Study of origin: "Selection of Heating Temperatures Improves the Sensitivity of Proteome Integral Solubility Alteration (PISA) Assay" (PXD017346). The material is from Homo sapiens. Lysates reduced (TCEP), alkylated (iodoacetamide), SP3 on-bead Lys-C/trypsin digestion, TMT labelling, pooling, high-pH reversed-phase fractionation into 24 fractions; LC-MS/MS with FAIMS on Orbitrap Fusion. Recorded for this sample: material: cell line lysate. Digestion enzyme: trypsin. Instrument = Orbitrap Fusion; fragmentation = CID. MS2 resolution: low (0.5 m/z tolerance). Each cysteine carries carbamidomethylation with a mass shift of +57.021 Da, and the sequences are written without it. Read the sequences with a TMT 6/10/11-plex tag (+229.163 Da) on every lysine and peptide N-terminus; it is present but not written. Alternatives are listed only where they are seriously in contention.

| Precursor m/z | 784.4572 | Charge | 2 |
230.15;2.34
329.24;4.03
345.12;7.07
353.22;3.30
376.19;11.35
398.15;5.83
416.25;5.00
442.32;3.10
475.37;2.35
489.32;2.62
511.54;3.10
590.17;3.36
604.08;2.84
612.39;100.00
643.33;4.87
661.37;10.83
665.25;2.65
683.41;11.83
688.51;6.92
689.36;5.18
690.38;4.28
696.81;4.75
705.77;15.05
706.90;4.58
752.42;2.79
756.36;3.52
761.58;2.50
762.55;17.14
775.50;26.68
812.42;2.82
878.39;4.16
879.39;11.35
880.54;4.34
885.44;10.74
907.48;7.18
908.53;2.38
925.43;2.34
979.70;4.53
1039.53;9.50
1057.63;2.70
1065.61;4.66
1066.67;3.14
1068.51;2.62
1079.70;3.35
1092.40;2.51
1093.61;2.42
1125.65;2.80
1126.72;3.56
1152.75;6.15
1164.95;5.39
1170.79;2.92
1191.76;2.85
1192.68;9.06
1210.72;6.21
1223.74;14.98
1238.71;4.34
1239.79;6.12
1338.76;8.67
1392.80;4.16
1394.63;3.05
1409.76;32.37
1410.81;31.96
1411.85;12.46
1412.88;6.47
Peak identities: b(1)+ (345.12), y(1)+ (376.19), b(2)-H2O+ (398.15), b(2)+ (416.25), y(2)+ (489.32), y(9)++ (612.39), y(4)+ (661.37), b(5)+ (756.36), p-H2O++ (775.50), y(5)+ (812.42), a(6)+ (879.39), y(6)+ (925.43), y(7)+ (1039.53), b(8)+ (1079.70), y(8)+ (1152.75), b(9)+ (1192.68), y(9)+ (1223.74)
Interpretation: DALNIETAIK + a sodium ion in place of a proton (+21.982 Da) (site open) 0.90